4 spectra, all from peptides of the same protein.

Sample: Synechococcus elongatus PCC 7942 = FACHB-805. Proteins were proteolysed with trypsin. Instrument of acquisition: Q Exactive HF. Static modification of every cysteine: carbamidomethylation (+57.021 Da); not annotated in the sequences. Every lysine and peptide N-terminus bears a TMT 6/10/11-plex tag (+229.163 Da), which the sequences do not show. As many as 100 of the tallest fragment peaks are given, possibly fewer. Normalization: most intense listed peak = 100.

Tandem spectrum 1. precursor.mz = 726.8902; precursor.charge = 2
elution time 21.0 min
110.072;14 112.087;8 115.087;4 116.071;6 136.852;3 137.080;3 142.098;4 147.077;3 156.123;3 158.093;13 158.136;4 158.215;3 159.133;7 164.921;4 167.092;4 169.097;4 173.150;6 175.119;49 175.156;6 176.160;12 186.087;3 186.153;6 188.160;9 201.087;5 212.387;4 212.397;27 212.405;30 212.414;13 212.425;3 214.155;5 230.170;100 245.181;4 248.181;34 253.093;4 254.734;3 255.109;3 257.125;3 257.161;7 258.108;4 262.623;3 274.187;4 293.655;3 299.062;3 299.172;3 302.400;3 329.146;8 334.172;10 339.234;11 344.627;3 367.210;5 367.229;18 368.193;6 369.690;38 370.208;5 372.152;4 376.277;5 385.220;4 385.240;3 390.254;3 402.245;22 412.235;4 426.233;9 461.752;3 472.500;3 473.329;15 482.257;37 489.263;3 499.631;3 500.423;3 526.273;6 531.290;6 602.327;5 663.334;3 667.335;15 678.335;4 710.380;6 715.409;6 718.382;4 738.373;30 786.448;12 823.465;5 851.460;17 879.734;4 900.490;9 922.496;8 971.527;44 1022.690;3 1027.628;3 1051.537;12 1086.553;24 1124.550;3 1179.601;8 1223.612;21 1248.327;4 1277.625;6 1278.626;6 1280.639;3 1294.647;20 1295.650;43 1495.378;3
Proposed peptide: HDANAIAEQVR
Probability: 0.99
Peaks accounted for: 110.072 [imm H] | 112.087 [imm R-NH3] | 158.093 [y1-NH3] | 175.119 [y1] | 186.087 [int AN] | 201.087 [int AE] | 230.170 [intact tag] | 257.125 [int ANA] | 257.161 [y2-NH3] | 258.108 [int EQ] | 274.187 [y2] | 299.172 [int NAI] | 329.146 [int AEQ] | 339.234 [a1] | 367.229 [b1] | 369.690 [b5++] | 370.208 [int ANAI] | 372.152 [int DANA] | 385.220 [y3-NH3] | 402.245 [y3] | 426.233 [b6++] | 461.752 [b7++] | 482.257 [b2] | 526.273 [b8++] | 531.290 [y4] | 602.327 [y5] | 667.335 [b4] | 710.380 [a5] | 715.409 [y6] | 718.382 [p-NH3++] | 738.373 [b5] | 786.448 [y7] | 823.465 [a6] | 851.460 [b6] | 900.490 [y8] | 922.496 [b7] | 971.527 [y9] | 1051.537 [b8] | 1086.553 [y10] | 1179.601 [b9]

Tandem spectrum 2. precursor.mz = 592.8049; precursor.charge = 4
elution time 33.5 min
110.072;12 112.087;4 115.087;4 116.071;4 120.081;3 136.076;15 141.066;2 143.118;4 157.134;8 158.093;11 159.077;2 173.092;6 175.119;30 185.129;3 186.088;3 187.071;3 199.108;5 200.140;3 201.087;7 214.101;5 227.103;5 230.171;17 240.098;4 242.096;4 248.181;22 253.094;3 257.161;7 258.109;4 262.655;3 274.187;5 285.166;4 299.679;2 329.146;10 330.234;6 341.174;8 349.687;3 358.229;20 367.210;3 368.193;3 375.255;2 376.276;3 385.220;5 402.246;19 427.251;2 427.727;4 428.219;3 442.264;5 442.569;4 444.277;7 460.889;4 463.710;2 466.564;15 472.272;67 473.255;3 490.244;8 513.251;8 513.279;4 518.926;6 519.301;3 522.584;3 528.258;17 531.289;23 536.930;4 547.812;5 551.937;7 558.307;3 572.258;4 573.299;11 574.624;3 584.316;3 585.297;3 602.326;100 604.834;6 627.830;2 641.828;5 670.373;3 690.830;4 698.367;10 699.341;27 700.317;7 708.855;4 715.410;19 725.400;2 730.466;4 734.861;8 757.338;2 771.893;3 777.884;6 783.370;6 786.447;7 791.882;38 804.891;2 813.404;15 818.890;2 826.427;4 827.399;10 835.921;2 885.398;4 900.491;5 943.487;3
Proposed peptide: QNPEQYRHDANAIAEQVR
Probability: 0.99
Peaks accounted for: 110.072 [imm H] | 112.087 [imm R-NH3] | 136.076 [imm Y] | 157.134 [int AI-CO] | 158.093 [y1-NH3] | 159.077 [int DA-CO] | 173.092 [int AE-CO] | 175.119 [y1] | 185.129 [int AI] | 186.088 [int AN] | 187.071 [int DA] | 199.108 [int PE-CO] | 201.087 [int AE] | 227.103 [int PE] | 230.171 [intact tag] | 240.098 [int EQ-H2O] | 253.094 [int HD] | 257.161 [y2-NH3] | 258.109 [int EQ] | 274.187 [y2] | 329.146 [int AEQ] | 330.234 [a1] | 358.229 [b1] | 385.220 [y3-NH3] | 402.246 [y3] | 428.219 [b8+++] | 444.277 [a2] | 466.564 [b9+++] | 472.272 [b2] | 490.244 [b10+++] | 513.279 [y4-H2O] | 528.258 [b11+++] | 531.289 [y4] | 551.937 [b12+++] | 572.258 [int YRHD] | 573.299 [b7++] | 584.316 [y5-H2O] | 585.297 [y5-NH3] | 602.326 [y5] | 641.828 [b8++] | 670.373 [a4] | 690.830 [b9-NH3++] | 698.367 [b4] | 699.341 [b9++] | 715.410 [y6] | 734.861 [b10++] | 771.893 [y13++] | 783.370 [b11-NH3++] | 786.447 [y7] | 791.882 [b11++] | 818.890 [b12-NH3++] | 826.427 [b5] | 827.399 [b12++] | 835.921 [y14++] | 900.491 [y8]

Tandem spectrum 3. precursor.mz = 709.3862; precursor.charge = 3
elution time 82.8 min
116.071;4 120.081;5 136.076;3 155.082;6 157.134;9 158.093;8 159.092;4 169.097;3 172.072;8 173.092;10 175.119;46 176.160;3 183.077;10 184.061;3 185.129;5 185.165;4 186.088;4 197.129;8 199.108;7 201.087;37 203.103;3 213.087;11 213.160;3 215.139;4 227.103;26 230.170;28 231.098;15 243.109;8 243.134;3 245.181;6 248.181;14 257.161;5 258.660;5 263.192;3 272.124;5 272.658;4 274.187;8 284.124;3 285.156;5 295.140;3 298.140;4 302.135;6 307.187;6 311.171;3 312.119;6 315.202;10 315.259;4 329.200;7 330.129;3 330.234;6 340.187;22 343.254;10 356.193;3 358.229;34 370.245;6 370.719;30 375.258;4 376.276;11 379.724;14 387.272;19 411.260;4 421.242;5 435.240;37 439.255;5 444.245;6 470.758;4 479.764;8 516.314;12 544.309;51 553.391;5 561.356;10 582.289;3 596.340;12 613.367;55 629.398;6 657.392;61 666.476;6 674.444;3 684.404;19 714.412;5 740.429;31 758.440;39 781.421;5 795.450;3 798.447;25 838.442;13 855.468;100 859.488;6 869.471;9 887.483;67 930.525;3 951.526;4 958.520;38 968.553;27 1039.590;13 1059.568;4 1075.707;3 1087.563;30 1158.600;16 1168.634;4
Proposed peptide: QWLTEAEALGNAPELVR
Probability: 0.99
Peaks accounted for: 157.134 [int AL-CO] | 158.093 [y1-NH3] | 159.092 [imm W] | 169.097 [int AP] | 172.072 [int GN] | 173.092 [int EA-CO] | 175.119 [y1] | 183.077 [int EA-H2O] | 185.129 [int AL] | 185.165 [int LV-CO] | 186.088 [int NA] | 197.129 [int LT-H2O] | 199.108 [int PE-CO] | 201.087 [int EA] | 203.103 [int TE-CO] | 213.087 [int TE-H2O] | 213.160 [int LV] | 215.139 [int LT] | 227.103 [int PE] | 230.170 [intact tag] | 231.098 [int TE] | 243.109 [int GNA] | 243.134 [int EL] | 257.161 [y2-NH3] | 258.660 [y4++] | 272.124 [int AEA] | 274.187 [y2] | 284.124 [int TEA-H2O] | 285.156 [int LGN] | 298.140 [int APE] | 302.135 [int TEA] | 307.187 [y5++] | 312.119 [int EAE-H2O] | 330.129 [int EAE] | 330.234 [a1] | 340.187 [int PEL] | 356.193 [int ALGN] | 358.229 [b1] | 370.245 [y3-NH3] | 387.272 [y3] | 439.255 [int PELV] | 516.314 [y4] | 544.309 [b2] | 596.340 [y5-NH3] | 613.367 [y5] | 629.398 [a3] | 657.392 [b3] | 684.404 [y6] | 740.429 [b4-H2O] | 758.440 [b4] | 781.421 [y7-NH3] | 798.447 [y7] | 838.442 [y8-NH3] | 855.468 [y8] | 859.488 [a5] | 869.471 [b5-H2O] | 887.483 [b5] | 930.525 [a6] | 951.526 [y9-NH3] | 958.520 [b6] | 968.553 [y9] | 1039.590 [y10] | 1059.568 [a7] | 1087.563 [b7] | 1158.600 [b8] | 1168.634 [y11]

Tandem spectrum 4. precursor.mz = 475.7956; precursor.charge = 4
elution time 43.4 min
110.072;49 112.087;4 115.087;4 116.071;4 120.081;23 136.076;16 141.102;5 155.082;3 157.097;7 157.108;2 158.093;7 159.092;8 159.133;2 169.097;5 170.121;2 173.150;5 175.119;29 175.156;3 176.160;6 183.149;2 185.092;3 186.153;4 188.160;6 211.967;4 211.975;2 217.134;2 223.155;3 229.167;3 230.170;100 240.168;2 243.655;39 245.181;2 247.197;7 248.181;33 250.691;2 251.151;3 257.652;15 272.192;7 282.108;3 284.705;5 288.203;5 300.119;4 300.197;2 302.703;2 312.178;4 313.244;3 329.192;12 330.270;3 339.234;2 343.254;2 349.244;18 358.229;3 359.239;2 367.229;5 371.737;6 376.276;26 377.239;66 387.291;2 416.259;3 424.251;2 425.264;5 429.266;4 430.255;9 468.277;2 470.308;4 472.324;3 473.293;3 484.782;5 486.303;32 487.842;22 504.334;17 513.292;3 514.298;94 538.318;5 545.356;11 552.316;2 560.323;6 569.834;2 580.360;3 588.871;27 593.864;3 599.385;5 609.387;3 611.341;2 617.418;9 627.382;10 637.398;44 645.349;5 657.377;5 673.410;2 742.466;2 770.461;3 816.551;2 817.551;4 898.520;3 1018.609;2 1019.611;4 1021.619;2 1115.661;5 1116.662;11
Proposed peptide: FHLPSDKLQK
Probability: 0.99
Peaks accounted for: 110.072 [imm H] | 120.081 [imm F] | 157.097 [int PS-CO] | 185.092 [int PS] | 223.155 [int HL-CO] | 230.170 [intact tag] | 251.151 [int HL] | 257.652 [b2++] | 282.108 [int PSD-H2O] | 300.119 [int PSD] | 349.244 [a1] | 376.276 [y1] | 377.239 [b1] | 425.264 [y7+++] | 473.293 [int DK] | 486.303 [a2] | 487.842 [y4++] | 504.334 [y2] | 514.298 [b2] | 545.356 [y5++] | 560.323 [int SDK] | 580.360 [y6-NH3++] | 588.871 [y6++] | 599.385 [a3] | 617.418 [y3] | 627.382 [b3] | 637.398 [y7++] | 657.377 [int PSDK] | 673.410 [int SDKL] | 770.461 [int PSDKL] | 898.520 [int PSDKLQ]

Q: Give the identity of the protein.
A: Protein Thf1 (thf1, Q31MY4).

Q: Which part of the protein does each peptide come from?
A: QNPEQYRHDANAIAEQVR (86-103), HDANAIAEQVR (93-103), QWLTEAEALGNAPELVR (112-128), FHLPSDKLQK (179-188).

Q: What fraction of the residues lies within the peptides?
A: Residue count: 45 covered of 254 total (18%).